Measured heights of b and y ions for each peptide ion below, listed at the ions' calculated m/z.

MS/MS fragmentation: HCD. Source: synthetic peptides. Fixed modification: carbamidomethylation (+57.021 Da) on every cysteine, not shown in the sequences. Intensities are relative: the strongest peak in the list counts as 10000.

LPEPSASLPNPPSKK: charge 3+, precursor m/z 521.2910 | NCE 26
  147.113[400] (y1)
  211.144[700] (b2)
  278.676[2000] (y5 2+)
  340.187[900] (b3)
  384.224[10000] (y7 2+)
  440.766[300] (y8 2+)
  459.293[1200] (y4)
  556.345[7300] (y5)
  563.317[400] (y11 2+)
  595.309[600] (b6)
  611.843[5801] (y12 2+)
  670.388[1500] (y6)
  676.364[1000] (y13 2+)
  682.341[3999] (b7)
  724.891[2700] (y14 2+)
  767.441[6001] (y7)
  795.425[4900] (b8)
  880.525[200] (y8)
  1006.520[800] (b10)
  1222.679[200] (y12)

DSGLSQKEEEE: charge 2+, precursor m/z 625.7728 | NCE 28
  148.060[6411] (y1)
  203.066[1538] (b2)
  260.088[3333] (b3)
  277.103[1538] (y2)
  373.172[2307] (b4)
  439.691[256] (y7 2+)
  460.204[1025] (b5)
  487.725[513] (b9 2+)
  552.246[2051] (b10 2+)
  588.262[513] (b6)
  663.283[2563] (y5)
  716.357[256] (b7)
  791.342[1538] (y6)
  845.400[1794] (b8)
  878.374[10000] (y7)
  974.443[3845] (b9)
  991.458[769] (y8)
  1048.479[1538] (y9)
  1103.485[2307] (b10)

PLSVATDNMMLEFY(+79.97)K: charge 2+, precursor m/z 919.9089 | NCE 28
  147.113[1500] (y1)
  211.144[7700] (b2)
  298.176[10000] (b3)
  390.142[4900] (y2)
  397.245[2800] (b4)
  468.282[2000] (b5)
  537.211[6401] (y3)
  569.329[500] (b6)
  666.253[3401] (y4)
  684.356[1899] (b7)
  779.338[4199] (y5)
  910.378[3401] (y6)
  929.440[500] (b9)
  1041.418[1700] (y7)
  1060.480[500] (b10)
  1155.461[4199] (y8)
  1270.488[3899] (y9)
  1371.536[7100] (y10)
  1442.573[7700] (y11)
  1541.642[2100] (y12)
  1628.674[5298] (y13)
  1741.758[500] (y14)

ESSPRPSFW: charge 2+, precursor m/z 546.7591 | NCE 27
  205.097[5298] (y1)
  217.082[7598] (b2)
  304.114[1801] (b3)
  352.166[900] (y2)
  395.206[700] (y6 2+)
  438.722[1000] (y7 2+)
  444.714[100] (b8 2+)
  536.250[1100] (y4)
  557.268[1200] (b5)
  692.352[400] (y5)
  741.353[900] (b7)
  789.404[6001] (y6)
  876.436[10000] (y7)
  888.421[4600] (b8)